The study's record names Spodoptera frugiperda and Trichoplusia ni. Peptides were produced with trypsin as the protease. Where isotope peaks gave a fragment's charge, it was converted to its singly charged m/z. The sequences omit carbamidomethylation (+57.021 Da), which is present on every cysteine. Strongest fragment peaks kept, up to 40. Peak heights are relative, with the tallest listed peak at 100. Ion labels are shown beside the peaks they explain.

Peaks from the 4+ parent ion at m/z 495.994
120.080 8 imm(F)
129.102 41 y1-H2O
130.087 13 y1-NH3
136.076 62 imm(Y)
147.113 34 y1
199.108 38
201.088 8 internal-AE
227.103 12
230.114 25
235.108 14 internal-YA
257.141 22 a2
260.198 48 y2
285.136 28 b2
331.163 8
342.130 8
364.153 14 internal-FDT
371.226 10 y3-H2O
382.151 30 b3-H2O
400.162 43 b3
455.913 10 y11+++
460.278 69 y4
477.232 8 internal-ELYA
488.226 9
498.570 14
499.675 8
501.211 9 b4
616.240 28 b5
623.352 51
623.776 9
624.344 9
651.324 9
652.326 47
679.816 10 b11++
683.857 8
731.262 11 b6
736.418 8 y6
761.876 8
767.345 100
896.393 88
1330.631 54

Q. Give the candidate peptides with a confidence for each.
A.
1) HFDTN[Deamidated]DKKEELYAELK, 0.98

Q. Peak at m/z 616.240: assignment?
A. The signal at m/z 616.240 corresponds to b5, namely the first 5 residues (HFDTN), charge 1+.